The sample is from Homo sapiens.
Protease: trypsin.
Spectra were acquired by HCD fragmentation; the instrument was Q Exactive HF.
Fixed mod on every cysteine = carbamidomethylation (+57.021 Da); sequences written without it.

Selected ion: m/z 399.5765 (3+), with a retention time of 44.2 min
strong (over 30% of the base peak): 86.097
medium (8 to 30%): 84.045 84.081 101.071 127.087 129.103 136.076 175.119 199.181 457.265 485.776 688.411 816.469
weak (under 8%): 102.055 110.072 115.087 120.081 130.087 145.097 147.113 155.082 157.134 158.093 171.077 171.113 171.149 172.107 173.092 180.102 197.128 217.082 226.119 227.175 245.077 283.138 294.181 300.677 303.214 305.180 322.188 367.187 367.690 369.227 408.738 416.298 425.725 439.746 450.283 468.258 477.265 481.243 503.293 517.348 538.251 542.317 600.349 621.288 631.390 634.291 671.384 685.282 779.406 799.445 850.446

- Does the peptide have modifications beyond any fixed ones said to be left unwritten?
  None to report.

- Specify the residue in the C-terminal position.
  Residue: arginine (R).

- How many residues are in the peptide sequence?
  Its length is 11 residues.

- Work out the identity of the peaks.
  175.12,y1 +R
303.21,y2 +K
416.30,y3 +I
517.35,y4 +T
631.39,y5 +N
688.41,y6 +G
816.47,y7 +Q
408.74,y7(2+)
457.27,y8(2+) +P
305.18,y8(3+)
485.78,y9(2+) +G
542.32,y10(2+) +L
227.18,b2 +IL
158.09,y1-17
671.38,y6-17
799.45,y7-17
477.27,y9-17(2+)
503.29,b10-17(2+)
199.18,a2
127.09,internal GP-28
155.08,internal GP
171.11,internal LG
226.12,internal PQ
283.14,internal GPQ
84.05,imm(Q-17)
84.08,imm(K-17)
86.10,imm(L/I)
101.07,imm(Q)

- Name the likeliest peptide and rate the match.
  ILGPQGNTIKR (prob. 0.99)